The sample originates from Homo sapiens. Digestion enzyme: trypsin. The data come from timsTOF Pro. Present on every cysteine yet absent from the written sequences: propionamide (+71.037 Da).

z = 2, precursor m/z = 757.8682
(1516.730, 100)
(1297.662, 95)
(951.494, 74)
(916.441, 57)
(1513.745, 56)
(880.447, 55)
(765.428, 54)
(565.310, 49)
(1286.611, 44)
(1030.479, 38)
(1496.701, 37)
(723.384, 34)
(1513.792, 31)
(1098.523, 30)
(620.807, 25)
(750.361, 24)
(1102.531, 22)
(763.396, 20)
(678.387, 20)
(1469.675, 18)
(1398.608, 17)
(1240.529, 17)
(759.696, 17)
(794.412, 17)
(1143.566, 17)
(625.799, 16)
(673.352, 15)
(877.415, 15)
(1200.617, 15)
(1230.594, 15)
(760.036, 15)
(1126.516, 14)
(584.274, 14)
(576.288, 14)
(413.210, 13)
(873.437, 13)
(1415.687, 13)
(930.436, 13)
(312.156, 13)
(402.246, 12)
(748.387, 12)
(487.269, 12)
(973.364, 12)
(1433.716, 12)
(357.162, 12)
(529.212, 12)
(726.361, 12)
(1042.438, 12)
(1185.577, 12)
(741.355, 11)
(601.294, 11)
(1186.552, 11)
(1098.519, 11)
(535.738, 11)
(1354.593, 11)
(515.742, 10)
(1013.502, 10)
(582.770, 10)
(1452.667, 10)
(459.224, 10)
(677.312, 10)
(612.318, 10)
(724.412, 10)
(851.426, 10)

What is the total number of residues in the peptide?
A total of 13 residues.

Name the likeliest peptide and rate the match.
EVTSM[+15.9949]ADSLYNIR
Match confidence: 99%
Alternative assignments: n/a

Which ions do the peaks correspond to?
402.246 (y_3); 565.310 (y_4); 678.387 (y_5); 765.428 (y_6); 880.447 (y_7); 951.494 (y_8); 1098.523 (y_9); 1185.577 (y_10); 1286.611 (y_11); 748.387 (y_6-NH3); 584.274 (y_10-H2O^2); 312.156 (b_3-H2O)

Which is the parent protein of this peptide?
Calmodulin-regulated spectrin-associated protein 1 (CAMSAP1, Q5T5Y3), residues 275 to 287.

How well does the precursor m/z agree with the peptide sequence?
Calculated m/z 757.8614 implies an error of +9.0 ppm.